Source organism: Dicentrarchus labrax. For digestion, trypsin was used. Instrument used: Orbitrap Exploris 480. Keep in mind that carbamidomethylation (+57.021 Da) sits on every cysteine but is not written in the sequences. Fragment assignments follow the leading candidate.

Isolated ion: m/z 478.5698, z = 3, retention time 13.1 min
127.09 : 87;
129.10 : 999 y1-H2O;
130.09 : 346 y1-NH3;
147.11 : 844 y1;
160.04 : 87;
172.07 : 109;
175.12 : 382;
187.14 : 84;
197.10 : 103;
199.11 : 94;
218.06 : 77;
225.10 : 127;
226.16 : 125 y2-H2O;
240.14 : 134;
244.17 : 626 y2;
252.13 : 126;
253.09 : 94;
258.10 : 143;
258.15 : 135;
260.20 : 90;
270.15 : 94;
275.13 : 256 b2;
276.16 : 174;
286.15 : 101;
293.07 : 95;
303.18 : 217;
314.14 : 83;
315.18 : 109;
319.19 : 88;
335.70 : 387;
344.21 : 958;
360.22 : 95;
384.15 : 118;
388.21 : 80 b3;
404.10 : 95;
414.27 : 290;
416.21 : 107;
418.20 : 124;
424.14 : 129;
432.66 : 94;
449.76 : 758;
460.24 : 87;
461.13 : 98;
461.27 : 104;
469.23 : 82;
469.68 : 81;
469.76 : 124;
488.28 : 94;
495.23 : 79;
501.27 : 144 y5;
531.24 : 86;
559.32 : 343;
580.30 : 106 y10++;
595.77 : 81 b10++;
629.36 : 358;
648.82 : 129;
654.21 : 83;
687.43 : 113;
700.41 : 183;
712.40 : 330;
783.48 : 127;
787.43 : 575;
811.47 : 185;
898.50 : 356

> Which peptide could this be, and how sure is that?
HHLKECQGAEPK
Confidence: high
Next best: nothing close

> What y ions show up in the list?
y1, y2, y5 and y10.

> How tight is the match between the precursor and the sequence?
Since the calculated m/z is 478.5700, the error works out to -0.4 ppm.